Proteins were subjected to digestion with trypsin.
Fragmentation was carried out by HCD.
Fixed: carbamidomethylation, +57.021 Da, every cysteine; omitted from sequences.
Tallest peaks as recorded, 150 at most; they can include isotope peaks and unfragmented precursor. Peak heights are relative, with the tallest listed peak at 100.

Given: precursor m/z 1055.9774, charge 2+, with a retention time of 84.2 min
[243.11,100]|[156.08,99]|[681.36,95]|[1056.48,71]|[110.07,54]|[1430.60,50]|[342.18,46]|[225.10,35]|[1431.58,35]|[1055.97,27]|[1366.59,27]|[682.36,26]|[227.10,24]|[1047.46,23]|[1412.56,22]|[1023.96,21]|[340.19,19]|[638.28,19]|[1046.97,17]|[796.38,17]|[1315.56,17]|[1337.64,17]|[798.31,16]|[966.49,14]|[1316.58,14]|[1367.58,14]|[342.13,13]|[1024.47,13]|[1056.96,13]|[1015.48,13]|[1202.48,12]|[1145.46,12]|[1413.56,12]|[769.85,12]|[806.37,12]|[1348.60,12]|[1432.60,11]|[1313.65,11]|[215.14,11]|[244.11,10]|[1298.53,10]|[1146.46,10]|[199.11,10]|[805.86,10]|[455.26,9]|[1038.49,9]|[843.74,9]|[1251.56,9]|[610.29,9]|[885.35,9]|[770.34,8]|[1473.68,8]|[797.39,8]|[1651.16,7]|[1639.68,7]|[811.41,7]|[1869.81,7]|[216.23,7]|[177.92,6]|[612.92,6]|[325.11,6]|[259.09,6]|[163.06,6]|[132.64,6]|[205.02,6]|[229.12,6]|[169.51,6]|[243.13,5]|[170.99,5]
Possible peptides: {"EIEEHCSM[+15.9949]LGLDPEIVSH": "99%"}
PTMs: oxidation on M8
Share of listed intensity explained: 72%
Cleavages seen: 13 of 17
Precursor neutral mass: 2109.940 Da
Order taken from the database: E1-I2, M8-L9, P13-E14
Ion assignments: 110.07 [immonium H], 156.08 [y1], 199.11 [internal PE-CO], 215.14 [a2], 225.10 [y2-H2O], 227.10 [internal PE], 229.12 [internal LD], 243.11 [y2], 243.13 [b2], 244.11 [y2 isotope], 259.09 [internal EE], 340.19 [internal PEI], 342.13 [internal DPE], 342.18 [y3], 455.26 [y4], 610.29 [a5], 638.28 [b5], 681.36 [y6], 682.36 [y6 isotope], 796.38 [y7], 797.39 [y7 isotope], 798.31 [b6], 805.86 [y14++], 806.37 [y14++ isotope], 885.35 [b7], 966.49 [y9], 1046.97 [parent-H2O++], 1047.46 [parent-H2O++ isotope], 1055.97 [parent++], 1145.46 [b9], 1146.46 [b9 isotope], 1202.48 [b10], 1251.56 [b11-CH4SO], 1313.65 [y12], 1315.56 [b11], 1366.59 [b12-CH4SO], 1412.56 [b12-H2O], 1413.56 [b12-H2O isotope], 1430.60 [b12], 1473.68 [y13]